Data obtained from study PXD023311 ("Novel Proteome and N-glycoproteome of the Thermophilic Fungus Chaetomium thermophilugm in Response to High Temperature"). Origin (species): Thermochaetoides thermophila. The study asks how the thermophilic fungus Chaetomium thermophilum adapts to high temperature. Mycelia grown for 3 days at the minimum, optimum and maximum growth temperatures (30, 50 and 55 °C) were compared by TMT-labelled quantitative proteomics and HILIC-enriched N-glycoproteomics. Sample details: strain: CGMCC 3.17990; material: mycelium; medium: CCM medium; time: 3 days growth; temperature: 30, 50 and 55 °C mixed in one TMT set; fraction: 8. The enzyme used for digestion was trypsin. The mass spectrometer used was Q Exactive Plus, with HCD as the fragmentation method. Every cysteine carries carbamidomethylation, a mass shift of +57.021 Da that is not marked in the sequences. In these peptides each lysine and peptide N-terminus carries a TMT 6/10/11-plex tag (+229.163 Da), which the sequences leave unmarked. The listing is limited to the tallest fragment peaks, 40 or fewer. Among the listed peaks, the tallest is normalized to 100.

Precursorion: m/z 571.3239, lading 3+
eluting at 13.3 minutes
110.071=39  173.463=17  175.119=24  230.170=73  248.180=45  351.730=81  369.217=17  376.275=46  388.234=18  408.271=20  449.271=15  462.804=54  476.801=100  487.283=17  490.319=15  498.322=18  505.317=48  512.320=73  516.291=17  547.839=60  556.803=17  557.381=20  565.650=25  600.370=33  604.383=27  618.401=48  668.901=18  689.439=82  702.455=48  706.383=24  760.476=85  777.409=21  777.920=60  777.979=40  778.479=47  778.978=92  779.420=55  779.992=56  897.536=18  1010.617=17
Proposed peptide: AWIHAEENKR
Confidence in the match: 90%
Chemical formula: C71[13C]8H124N20[15N]2O20 | Mass error: -4.2 ppm | Share of listed intensity explained: 18% | Cleavages seen: 6 of 9 | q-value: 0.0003 | Species: Chaetomium thermophilum | Precursor neutral mass: 1710.950 Da | Residues whose order the peaks leave open: A5-E6, E7-K9
Peak identities: 110.071 (imm H), 175.119 (y1), 230.170 (whole tag), 369.217 (b4 2+), 388.234 (y4 2+), 487.283 (b2), 556.803 (y7 2+), 565.650 (precursor-NH3 3+), 600.370 (b3), 706.383 (y9 2+)
Probable co-eluting peptide: KDLHAAIEK, 3+, precursor 571.36. Ions: 376.275 (y1), 505.317 (y2), 618.401 (y3), 689.439 (y4), 702.455 (b2), 760.476 (y5), 897.536 (y6), 1010.617 (y7)